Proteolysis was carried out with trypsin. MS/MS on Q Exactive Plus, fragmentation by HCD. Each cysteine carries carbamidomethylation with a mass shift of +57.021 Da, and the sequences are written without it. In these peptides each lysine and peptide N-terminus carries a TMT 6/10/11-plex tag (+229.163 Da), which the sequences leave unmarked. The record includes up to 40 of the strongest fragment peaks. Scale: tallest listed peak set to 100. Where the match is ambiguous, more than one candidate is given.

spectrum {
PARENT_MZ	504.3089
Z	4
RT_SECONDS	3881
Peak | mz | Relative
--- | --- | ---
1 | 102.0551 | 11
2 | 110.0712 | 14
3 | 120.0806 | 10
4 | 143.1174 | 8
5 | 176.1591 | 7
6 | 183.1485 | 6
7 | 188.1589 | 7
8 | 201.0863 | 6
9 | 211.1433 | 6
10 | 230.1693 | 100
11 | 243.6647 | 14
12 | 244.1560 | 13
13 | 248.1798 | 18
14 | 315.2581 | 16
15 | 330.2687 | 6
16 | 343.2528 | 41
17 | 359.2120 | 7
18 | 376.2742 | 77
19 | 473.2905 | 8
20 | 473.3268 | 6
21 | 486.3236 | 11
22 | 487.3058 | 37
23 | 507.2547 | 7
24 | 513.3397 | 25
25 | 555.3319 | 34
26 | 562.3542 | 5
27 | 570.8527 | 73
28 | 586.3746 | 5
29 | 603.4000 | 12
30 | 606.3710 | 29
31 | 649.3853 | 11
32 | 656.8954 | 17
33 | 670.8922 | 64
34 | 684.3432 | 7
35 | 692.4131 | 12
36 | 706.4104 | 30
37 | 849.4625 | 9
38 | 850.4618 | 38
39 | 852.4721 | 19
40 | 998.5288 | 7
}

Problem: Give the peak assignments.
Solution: y1 +K at 376.2742 | y3 +VQ at 603.4000 | b1 +L at 343.2528 | b3 +PD at 555.3319 | b5^2 +LK at 513.3397 | b6^2 +D at 570.8527 | b7^2 +A at 606.3710 | b8^2 +E at 670.8922 | b9^2 +A at 706.4104 | y2-H2O at 486.3236 | y2-NH3^2 at 244.1560 | y3-NH3 at 586.3746 | a1 at 315.2581 | int. AE at 201.0863 | int. KD at 473.2905 | Imm-E at 102.0551 | tag ion at 230.1693

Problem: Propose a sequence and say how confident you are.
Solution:
* LPDLKDAEAVQK, high, 99%

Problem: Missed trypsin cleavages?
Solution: 1, located after K5.

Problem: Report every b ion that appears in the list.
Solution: b1, b3, b5, b6, b7, b8 and b9.

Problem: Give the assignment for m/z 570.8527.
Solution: m/z 570.8527, ion b6^2, the first 6 residues (LPDLKD), charge 2+.

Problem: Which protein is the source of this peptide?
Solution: Mitochondrial import receptor subunit TOM20 homolog (Tomm20, Q9DCC8), residues 57 to 68.